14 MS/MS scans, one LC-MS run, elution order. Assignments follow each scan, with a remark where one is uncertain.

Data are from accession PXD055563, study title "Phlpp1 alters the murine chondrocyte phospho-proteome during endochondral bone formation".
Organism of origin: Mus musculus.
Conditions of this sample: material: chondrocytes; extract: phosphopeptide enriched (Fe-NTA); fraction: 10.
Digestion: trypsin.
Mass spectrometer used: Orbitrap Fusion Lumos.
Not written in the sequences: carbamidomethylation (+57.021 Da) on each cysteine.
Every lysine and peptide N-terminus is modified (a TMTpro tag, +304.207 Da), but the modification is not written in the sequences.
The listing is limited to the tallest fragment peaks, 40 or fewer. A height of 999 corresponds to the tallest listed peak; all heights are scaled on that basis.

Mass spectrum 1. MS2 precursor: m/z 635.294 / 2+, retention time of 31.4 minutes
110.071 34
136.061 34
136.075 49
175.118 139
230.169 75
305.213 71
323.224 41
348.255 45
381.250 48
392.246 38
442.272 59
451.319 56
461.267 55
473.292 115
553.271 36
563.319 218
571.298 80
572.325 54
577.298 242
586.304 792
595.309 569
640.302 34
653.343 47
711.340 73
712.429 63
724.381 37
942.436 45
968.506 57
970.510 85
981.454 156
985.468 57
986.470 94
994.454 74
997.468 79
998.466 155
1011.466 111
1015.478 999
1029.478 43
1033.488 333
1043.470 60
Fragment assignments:
175.118,y1 +R
553.271,y5
640.302,y6 +S
711.340,y7 +A
392.246,b1 +S
461.267,b2-H3PO4
586.304,precursor-H3PO4 2+
136.075,imm Y
305.213,tag ion
First choice: SS(+79.97)ASGYGTR
Posterior probability: 0.95
Close rivals: S(+79.97)SASGYGTR [0.05]
Localization is not certain.
Elemental formula: C43[13C]7H82N13[15N]2O21P | Cleavages seen: 5 of 8 | Neutral mass: 1268.573 Da

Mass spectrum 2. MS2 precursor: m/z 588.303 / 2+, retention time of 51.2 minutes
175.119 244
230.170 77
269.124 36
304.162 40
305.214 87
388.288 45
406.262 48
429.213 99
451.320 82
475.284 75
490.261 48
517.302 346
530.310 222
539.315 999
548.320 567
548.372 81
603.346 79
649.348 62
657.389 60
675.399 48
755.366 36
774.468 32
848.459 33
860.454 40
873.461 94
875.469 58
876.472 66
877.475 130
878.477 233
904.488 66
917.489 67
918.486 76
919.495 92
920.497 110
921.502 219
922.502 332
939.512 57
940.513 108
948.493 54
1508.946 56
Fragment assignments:
175.119,y1 +R
304.162,y2 +E
490.261,y4 +SV
603.346,y5 +I
406.262,b1 +T
475.284,b2-H3PO4
675.399,b4-H3PO4
755.366,b4-H2O
774.468,b5-H3PO4
539.315,precursor-H3PO4 2+
305.214,tag ion
First choice: TS(+79.97)ISVER
Posterior probability: 0.98
Elemental formula: C40[13C]7H84N11[15N]2O19P | Cleavages seen: 5 of 6 | Neutral mass: 1174.591 Da

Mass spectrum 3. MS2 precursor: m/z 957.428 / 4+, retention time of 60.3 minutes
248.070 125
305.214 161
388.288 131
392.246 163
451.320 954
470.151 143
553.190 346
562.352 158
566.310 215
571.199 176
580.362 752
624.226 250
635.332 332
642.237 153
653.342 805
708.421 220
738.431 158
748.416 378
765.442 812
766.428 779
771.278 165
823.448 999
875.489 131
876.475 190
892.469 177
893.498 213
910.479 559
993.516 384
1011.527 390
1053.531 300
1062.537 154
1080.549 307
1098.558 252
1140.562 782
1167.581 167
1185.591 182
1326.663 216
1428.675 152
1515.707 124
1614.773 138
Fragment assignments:
451.320,y1 +K
580.362,y2 +E
708.421,y3 +Q
765.442,y4 +G
893.498,y5 +Q
1053.531,y6 +C
1140.562,y7 +S
1326.663,y9 +SV
392.246,b1 +S
566.310,b3 +SS
653.342,b4 +S
766.428,b5 +L
823.448,b6 +G
910.479,b7 +S
1011.527,b8 +T
1098.558,b9 +S
1185.591,b10 +S
1428.675,b12 +QD
1515.707,b13 +S
1614.773,b14 +V
562.352,y2-H2O
875.489,y5-H2O
876.475,y5-NH3
635.332,b4-H2O
748.416,b5-H2O
892.469,b7-H2O
993.516,b8-H2O
1080.549,b9-H2O
1167.581,b10-H2O
738.431,a5
248.070,internal SC
305.214,tag ion
First choice: SSSSLGSTSSQDSVSSDS(+79.97)ETAESVSCQGQEK
Posterior probability: 0.30
Close rivals: SSSSLGSTSSQDSVSS(+79.97)DSETAESVSCQGQEK [0.25]; SSSSLGSTSSQDSVS(+79.97)SDSETAESVSCQGQEK [0.20]; SSSSLGSTSSQDSVSSDSET(+79.97)AESVSCQGQEK [0.15]
Localization is not certain.
Neutral mass: 3825.683 Da

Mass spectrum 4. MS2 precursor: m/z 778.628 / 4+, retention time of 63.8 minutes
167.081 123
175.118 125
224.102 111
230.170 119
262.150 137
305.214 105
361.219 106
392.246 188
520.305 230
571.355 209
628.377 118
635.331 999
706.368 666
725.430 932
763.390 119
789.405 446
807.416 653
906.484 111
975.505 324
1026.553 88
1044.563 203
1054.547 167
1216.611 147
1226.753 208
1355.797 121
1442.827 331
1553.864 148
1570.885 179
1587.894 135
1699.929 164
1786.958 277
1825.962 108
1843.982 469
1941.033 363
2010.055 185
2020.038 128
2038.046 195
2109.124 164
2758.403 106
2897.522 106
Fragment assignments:
175.118,y1 +R
262.150,y2 +S
361.219,y3 +V
571.355,y5 +PI
628.377,y6 +G
725.430,y7 +P
392.246,b1 +S
520.305,b2 +Q
635.331,b3 +D
706.368,b4 +A
807.416,b5 +T
906.484,b6 +V
1226.753,y9-H3PO4
1355.797,y10-H3PO4
1442.827,y11-H3PO4
1570.885,y12-H3PO4
1699.929,y13-H3PO4
1786.958,y14-H3PO4
1843.982,y15-H3PO4
1941.033,y16-H3PO4
789.405,b5-H2O
975.505,b7-H3PO4
1216.611,b10-H3PO4
305.214,tag ion
First choice: SQDATVS(+79.97)PGSEQSEKS(+79.97)PGPIVSR
Posterior probability: 0.98
Elemental formula: C112[13C]14H211N31[15N]4O51P2 | Cleavages seen: 12 of 22 | Neutral mass: 3110.483 Da

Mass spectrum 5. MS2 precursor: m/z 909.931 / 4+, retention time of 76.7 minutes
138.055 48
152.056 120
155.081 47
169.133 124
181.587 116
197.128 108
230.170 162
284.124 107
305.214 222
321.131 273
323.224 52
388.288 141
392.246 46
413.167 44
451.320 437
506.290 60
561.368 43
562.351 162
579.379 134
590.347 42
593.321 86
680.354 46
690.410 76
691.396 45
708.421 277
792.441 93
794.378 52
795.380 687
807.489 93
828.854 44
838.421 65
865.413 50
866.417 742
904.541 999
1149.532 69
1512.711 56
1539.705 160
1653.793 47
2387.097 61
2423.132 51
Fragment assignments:
451.320,y1 +K
579.379,y2 +Q
708.421,y3 +E
807.489,y4 +V
904.541,y5 +P
392.246,b1 +S
506.290,b2 +N
593.321,b3 +S
680.354,b4 +S
795.380,b5 +D
866.417,b6 +A
1149.532,b9 +PGE
561.368,y2-H2O
562.351,y2-NH3
690.410,y3-H2O
691.396,y3-NH3
838.421,a6
155.081,internal PG
169.133,internal PV-CO
197.128,internal PV
284.124,internal DAP
413.167,internal PGEE
792.441,internal ETEK
305.214,tag ion
First choice: SNSSDAPGEES(+79.97)S(+79.97)SETEKEIPVEQK
Posterior probability: 0.25
Close rivals: SNSSDAPGEES(+79.97)SS(+79.97)ETEKEIPVEQK [0.20]; SNSSDAPGEESS(+79.97)S(+79.97)ETEKEIPVEQK [0.20]; SNSSDAPGEES(+79.97)SSET(+79.97)EKEIPVEQK [0.10]; something unlisted [0.25]
Localization is not certain.
Neutral mass: 3635.695 Da

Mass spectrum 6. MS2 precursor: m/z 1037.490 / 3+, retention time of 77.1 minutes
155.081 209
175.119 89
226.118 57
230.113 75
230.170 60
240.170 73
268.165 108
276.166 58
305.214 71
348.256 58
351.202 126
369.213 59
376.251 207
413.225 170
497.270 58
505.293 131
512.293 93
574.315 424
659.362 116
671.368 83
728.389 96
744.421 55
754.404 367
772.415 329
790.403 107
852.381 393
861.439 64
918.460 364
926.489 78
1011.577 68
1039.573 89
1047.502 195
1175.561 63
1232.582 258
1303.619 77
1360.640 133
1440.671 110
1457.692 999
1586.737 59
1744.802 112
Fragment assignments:
175.119,y1 +R
276.166,y2 +T
413.225,y3 +H
512.293,y4 +V
659.362,y5 +F
790.403,y6 +M
861.439,y7 +A
918.460,y8 +G
1047.502,y9 +E
1175.561,y10 +Q
1232.582,y11 +G
1303.619,y12 +A
1360.640,y13 +G
1457.692,y14 +P
1586.737,y15 +E
1744.802,y17 +GT
376.251,b1 +A
505.293,b2 +E
1440.671,y14-NH3
574.315,b3-H3PO4
671.368,b4-H3PO4
772.415,b5-H3PO4
852.381,b5-H2O
926.489,b7-H3PO4
1039.573,b8-H3PO4
348.256,a1
155.081,internal PG
226.118,internal PGA
230.113,internal TQ
268.165,internal PGL
369.213,internal TPGL
497.270,internal PGLTQ
305.214,tag ion
First choice: AES(+79.97)PTPGLTQGTEPGAGQEGAMFVHTR
Posterior probability: 0.99
Elemental formula: C123[13C]7H206N35[15N]2O47PS | Cleavages seen: 18 of 26 | Neutral mass: 3109.448 Da

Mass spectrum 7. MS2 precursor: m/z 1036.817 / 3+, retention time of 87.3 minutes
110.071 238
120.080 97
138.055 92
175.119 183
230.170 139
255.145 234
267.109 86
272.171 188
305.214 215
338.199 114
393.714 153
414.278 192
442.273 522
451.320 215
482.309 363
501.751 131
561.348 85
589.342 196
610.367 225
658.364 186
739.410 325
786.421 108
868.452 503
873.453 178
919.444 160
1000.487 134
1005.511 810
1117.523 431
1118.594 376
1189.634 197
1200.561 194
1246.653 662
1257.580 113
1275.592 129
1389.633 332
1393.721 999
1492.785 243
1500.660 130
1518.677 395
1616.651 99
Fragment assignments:
175.119,y1 +R
272.171,y2 +P
482.309,y4 +PL
610.367,y5 +Q
739.410,y6 +E
868.452,y7 +E
1005.511,y8 +H
1118.594,y9 +L
1189.634,y10 +A
1246.653,y11 +G
1393.721,y12 +F
1492.785,y13 +V
442.273,b1 +H
589.342,b2 +F
1616.651,b11
255.145,y2-NH3
658.364,b3-H3PO4
786.421,b4-H3PO4
393.714,b4-H3PO4 2+
873.453,b5-H3PO4
501.751,b6-H3PO4 2+
1117.523,b7-H3PO4
1275.592,b9-H3PO4
1389.633,b10-H3PO4
1518.677,b11-H3PO4
414.278,a1
561.348,a2
267.109,internal HE
110.071,imm H
120.080,imm F
305.214,tag ion
First choice: HFS(+79.97)QSEDTGNEVFGALHEEQPLPR
Posterior probability: 0.75
Close rivals: HFSQS(+79.97)EDTGNEVFGALHEEQPLPR [0.20]
Localization is not certain.
Neutral mass: 3107.429 Da

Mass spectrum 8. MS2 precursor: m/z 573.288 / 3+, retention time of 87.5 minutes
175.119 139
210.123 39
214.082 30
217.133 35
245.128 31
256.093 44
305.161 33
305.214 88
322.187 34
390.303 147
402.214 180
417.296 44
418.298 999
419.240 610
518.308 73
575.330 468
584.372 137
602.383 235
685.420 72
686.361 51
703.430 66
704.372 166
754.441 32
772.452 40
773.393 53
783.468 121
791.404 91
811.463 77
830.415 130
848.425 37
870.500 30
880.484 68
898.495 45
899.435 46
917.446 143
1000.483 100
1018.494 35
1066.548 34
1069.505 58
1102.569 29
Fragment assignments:
175.119,y1 +R
322.187,y2 +F
419.240,y3 +P
210.123,y3 2+
518.308,y4 +V
575.330,y5 +G
704.372,y6 +E
791.404,y7 +S
848.425,y8 +G
418.298,b1 +L
602.383,b3 +PS
703.430,b4 +T
305.161,y2-NH3
402.214,y3-NH3
686.361,y6-H2O
773.393,y7-H2O
830.415,y8-H2O
917.446,y9-H3PO4
1018.494,y10-H3PO4
584.372,b3-H2O
685.420,b4-H2O
772.452,b5-H3PO4
1102.569,b9-H3PO4
390.303,a1
217.133,internal PF-CO
245.128,internal PF
305.214,tag ion
First choice: LPSTS(+79.97)GSEGVPFR
Posterior probability: 0.95
Elemental formula: C66[13C]7H118N17[15N]2O26P | Cleavages seen: 11 of 12 | Neutral mass: 1716.842 Da

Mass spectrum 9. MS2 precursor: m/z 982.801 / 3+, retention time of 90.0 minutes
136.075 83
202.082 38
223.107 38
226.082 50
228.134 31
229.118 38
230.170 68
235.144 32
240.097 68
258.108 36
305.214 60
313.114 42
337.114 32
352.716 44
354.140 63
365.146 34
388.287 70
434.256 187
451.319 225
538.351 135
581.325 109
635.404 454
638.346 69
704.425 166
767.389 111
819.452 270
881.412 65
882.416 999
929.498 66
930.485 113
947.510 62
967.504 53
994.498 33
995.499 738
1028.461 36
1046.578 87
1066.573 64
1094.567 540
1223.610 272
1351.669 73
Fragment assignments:
451.319,y1 +K
538.351,y2 +S
635.404,y3 +P
434.256,b1 +E
581.325,b2 +F
638.346,b3 +G
767.389,b4 +E
882.416,b5 +D
995.499,b6 +L
1094.567,b7 +V
1223.610,b8 +E
1351.669,b9 +Q
704.425,y4-H3PO4
352.716,y4-H3PO4 2+
819.452,y5-H3PO4
947.510,y6-H3PO4
1028.461,y6-NH3
1046.578,y7-H3PO4
967.504,a6
1066.573,a7
202.082,internal NS
228.134,internal VQ
229.118,internal DL
240.097,internal EQ-H2O
258.108,internal EQ
136.075,imm Y
305.214,tag ion
First choice: EFGEDLVEQNSSYVQDS(+79.97)PSK
Posterior probability: 0.99
Elemental formula: C112[13C]14H195N26[15N]4O48P | Cleavages seen: 12 of 19 | Neutral mass: 2945.381 Da

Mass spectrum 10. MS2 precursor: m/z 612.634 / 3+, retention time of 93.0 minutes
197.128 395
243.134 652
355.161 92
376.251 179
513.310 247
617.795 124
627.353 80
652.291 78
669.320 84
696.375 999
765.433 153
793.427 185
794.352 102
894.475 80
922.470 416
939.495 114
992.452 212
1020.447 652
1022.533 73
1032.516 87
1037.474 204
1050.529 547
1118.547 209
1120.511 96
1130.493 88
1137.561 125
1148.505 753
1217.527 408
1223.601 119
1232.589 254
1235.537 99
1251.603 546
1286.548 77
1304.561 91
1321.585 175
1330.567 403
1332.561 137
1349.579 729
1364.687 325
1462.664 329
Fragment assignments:
376.251,b1 +A
513.310,b2 +H
627.353,b4 +GG
794.352,b5 +S(+79.97)
1020.447,b7 +PE
1148.505,b8 +Q
1235.537,b9 +S
1349.579,b10 +N
1462.664,b11 +L
243.134,y2-H2O
696.375,b5-H3PO4
793.427,b6-H3PO4
922.470,b7-H3PO4
1050.529,b8-H3PO4
1130.493,b8-H2O
1137.561,b9-H3PO4
1217.527,b9-H2O
1251.603,b10-H3PO4
1332.561,b10-NH3
1364.687,b11-H3PO4
992.452,a7
1120.511,a8
1321.585,a10
355.161,internal PEQ
669.320,internal PEQSNL
First choice: AHGGS(+79.97)PEQSNLLEI
Posterior probability: 0.99
Elemental formula: C69[13C]7H124N19[15N]2O29P | Cleavages seen: 9 of 13 | Neutral mass: 1834.880 Da

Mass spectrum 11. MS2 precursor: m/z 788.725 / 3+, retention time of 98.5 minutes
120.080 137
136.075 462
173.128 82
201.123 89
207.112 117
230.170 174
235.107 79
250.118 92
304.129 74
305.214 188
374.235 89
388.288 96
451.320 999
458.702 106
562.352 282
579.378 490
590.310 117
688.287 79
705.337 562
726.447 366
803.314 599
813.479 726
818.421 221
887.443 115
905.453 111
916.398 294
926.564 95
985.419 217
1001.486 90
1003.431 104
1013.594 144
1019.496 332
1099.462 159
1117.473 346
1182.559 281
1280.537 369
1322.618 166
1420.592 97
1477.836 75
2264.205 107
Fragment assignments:
451.320,y1 +K
579.378,y2 +Q
726.447,y3 +F
813.479,y4 +S
926.564,y5 +I
1013.594,y6 +S
688.287,b3 +S(+79.97)SE
803.314,b4 +D
916.398,b5 +L
1003.431,b6 +S
1117.473,b7 +N
1280.537,b8 +Y
562.352,y2-NH3
590.310,b3-H3PO4
705.337,b4-H3PO4
818.421,b5-H3PO4
905.453,b6-H3PO4
985.419,b6-H2O
1019.496,b7-H3PO4
1099.462,b7-H2O
1182.559,b8-H3PO4
1420.592,b10-H2O
173.128,internal LS-CO
201.123,internal LS
207.112,internal YA-CO
235.107,internal YA
120.080,imm F
136.075,imm Y
305.214,tag ion
First choice: S(+79.97)SEDLSNYASISFQK
Posterior probability: 0.80
Close rivals: SS(+79.97)EDLSNYASISFQK [0.20]
Localization is not certain.
Neutral mass: 2363.153 Da

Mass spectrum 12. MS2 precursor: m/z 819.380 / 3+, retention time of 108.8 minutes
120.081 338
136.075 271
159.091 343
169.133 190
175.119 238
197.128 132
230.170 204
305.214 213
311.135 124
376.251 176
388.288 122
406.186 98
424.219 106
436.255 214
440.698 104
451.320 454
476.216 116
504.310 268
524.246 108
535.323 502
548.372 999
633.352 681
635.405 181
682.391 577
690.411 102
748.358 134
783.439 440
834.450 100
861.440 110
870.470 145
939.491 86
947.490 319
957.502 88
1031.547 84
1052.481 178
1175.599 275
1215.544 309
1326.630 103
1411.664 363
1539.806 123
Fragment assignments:
175.119,y1 +R
524.246,y4 +SFD
376.251,b1 +A
504.310,b2 +Q
633.352,b3 +E
947.490,b5 +WQ
748.358,y6-NH3
1052.481,y9-H3PO4
1215.544,y10-H3PO4
1411.664,y12-H3PO4
120.081,imm F
136.075,imm Y
159.091,imm W
305.214,tag ion
First choice: AQEWQPVYSMS(+79.97)QLSFDR
Posterior probability: 0.70
Close rivals: AQEWQPVYS(+79.97)MSQLSFDR [0.30]
Localization is not certain.
Neutral mass: 2455.118 Da

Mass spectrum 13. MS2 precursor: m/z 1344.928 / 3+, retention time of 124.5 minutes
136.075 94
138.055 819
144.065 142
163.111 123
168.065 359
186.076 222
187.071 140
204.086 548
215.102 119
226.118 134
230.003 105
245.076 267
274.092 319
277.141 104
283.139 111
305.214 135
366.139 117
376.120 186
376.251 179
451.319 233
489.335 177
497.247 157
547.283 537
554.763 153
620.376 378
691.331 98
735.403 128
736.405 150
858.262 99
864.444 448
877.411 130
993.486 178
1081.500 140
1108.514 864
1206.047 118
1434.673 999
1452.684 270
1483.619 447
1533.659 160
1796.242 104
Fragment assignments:
547.283,y5
376.251,b1 +A
489.335,b2 +L
620.376,b3 +M
735.403,b4 +D
864.444,b5 +E
993.486,b6 +E
1108.514,b7 +D
1483.619,b10 +MED
877.411,y8-H3PO4
1081.500,y10-H3PO4
1434.673,y13-H3PO4
187.071,internal DA
215.102,internal DV
226.118,internal PQ
245.076,internal DE
376.120,internal MDE
136.075,imm Y
305.214,tag ion
First choice: ALMDEEDMEDVVDADEYLIPQQGFFNS(+79.97)PSTSR
Posterior probability: 0.90
Elemental formula: C164[13C]7H260N39[15N]2O65PS2 | Cleavages seen: 9 of 31 | Neutral mass: 4031.762 Da

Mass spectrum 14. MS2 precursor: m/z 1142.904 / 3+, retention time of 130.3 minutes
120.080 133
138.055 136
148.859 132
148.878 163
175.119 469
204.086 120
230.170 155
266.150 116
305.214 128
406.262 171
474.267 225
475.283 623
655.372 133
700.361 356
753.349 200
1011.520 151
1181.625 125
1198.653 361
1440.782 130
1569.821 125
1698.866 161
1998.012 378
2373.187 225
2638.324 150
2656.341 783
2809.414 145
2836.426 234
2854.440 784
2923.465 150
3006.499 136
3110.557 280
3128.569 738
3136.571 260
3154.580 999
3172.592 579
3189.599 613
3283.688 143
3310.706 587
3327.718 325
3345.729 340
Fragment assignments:
175.119,y1 +R
474.267,y4 +AVE
700.361,y6 +PE
1198.653,y11
1440.782,y13 +LE
1569.821,y14 +E
1698.866,y15 +E
1998.012,y18 +LGE
2373.187,y21 +FVE
2656.341,y24 +PSV
2854.440,y26 +PT
406.262,b1 +T
1011.520,y9-NH3
1181.625,y11-NH3
2638.324,y24-H2O
2836.426,y26-H2O
2923.465,y27-H3PO4
475.283,b2-H3PO4
753.349,b4-H2O
120.080,imm F
305.214,tag ion
First choice: TS(+79.97)PTPSVFVELGEEELEAVTARPEAVER
Posterior probability: 0.85
Close rivals: something unlisted [0.15]
Elemental formula: C140[13C]7H238N35[15N]2O54P | Cleavages seen: 12 of 27 | Neutral mass: 3425.690 Da